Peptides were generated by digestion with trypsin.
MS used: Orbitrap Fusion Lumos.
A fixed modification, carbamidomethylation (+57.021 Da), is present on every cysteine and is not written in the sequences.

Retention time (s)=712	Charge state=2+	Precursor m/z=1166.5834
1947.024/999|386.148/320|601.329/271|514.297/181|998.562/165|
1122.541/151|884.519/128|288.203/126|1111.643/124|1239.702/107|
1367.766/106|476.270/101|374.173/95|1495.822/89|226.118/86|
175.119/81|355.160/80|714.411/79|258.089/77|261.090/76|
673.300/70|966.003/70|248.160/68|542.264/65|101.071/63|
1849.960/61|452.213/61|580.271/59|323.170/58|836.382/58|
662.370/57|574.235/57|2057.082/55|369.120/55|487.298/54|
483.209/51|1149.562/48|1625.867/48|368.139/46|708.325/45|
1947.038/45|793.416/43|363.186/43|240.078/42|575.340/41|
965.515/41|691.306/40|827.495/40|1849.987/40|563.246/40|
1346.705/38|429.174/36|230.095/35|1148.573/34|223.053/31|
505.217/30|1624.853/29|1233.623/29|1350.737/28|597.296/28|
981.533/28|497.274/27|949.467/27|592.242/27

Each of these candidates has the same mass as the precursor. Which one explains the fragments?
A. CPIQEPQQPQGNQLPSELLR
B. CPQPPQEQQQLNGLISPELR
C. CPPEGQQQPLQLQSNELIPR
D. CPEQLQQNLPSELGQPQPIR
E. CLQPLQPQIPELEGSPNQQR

B

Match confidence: probable, 90%
Ions assigned: y1 175.119; y2 288.203; y4 514.297; y5 601.329; y6 714.411; y7 827.495; y8 884.519; y9 998.562; y10 1111.643; y11 1239.702; y12 1367.766; y13 1495.822; y14 1624.853; y16 1849.987; y17 1947.024; b2 258.089; b3 386.148; y4-NH3 497.274; y9-NH3 981.533; y12-NH3 1350.737; y18-H2O 2057.082; b2-H2O 240.078; b3-H2O 368.139; b3-NH3 369.120; a2 230.095; internal PQ 226.118; internal PQP 323.170; internal PQE 355.160; internal PPQE 452.213; internal PPQEQ 580.271; internal PPQEQQ 708.325; imm(Q) 101.071; y14 M+1 1625.867